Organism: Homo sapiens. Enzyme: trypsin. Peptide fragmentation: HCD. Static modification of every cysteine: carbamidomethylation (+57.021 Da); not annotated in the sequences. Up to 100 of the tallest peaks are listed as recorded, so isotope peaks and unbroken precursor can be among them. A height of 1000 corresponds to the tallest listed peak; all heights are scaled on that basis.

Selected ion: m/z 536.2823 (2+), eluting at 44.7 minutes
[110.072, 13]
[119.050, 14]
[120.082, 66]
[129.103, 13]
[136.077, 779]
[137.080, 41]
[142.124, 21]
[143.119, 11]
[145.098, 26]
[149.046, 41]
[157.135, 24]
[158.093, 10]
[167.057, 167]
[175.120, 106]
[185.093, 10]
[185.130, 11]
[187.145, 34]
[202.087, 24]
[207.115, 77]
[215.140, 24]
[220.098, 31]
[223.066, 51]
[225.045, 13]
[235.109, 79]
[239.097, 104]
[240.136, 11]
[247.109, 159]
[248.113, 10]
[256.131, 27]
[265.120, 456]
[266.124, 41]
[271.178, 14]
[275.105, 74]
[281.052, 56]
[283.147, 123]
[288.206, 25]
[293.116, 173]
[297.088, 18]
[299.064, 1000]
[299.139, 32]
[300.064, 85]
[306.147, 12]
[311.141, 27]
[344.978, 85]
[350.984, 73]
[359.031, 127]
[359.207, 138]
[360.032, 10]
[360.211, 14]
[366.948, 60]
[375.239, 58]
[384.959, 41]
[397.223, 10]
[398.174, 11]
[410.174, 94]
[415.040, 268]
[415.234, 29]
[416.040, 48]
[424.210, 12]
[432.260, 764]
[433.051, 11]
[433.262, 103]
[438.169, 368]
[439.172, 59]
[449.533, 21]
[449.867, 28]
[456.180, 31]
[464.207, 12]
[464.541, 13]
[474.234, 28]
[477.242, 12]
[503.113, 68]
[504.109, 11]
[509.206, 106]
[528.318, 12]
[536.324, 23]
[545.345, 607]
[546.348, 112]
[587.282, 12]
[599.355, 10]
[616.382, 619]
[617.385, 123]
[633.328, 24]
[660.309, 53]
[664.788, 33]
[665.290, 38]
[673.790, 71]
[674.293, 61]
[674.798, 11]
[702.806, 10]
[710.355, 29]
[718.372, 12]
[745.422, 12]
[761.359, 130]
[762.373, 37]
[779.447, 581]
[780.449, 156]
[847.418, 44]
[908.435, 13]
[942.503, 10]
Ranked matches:
- EYYALGSLR 0.99
Molecular formula: C49H74N12O15
Theoretical neutral mass: 1070.5397 Da
Precursor mass error: +9.7 ppm
Matched intensity: 59%
Protein match: Sterile alpha motif domain-containing protein 15 (SAMD15, Q9P1V8)
Protein positions: 458-466
Order not shown by the fragments: none
Fragment matches:
136.077: imm(Y)
137.080: imm(Y) M+1
157.135: AL-CO internal
158.093: y1-NH3+
175.120: y1+
185.130: AL internal
207.115: YA-CO internal
235.109: YA internal
265.120: a2+
266.124: a2+ M+1
271.178: y2-NH3+
275.105: b2-H2O+
288.206: y2+
293.116: b2+
375.239: y3+
398.174: YYA internal
415.234: y4-NH3+
432.260: y4+
433.262: y4+ M+1
438.169: b3-H2O+
439.172: b3-H2O+ M+1
456.180: b3+
509.206: b4-H2O+
528.318: y5-NH3+
545.345: y5+
546.348: y5+ M+1
599.355: y6-NH3+
616.382: y6+
617.385: y6+ M+1
779.447: y7+
780.449: y7+ M+1
942.503: y8+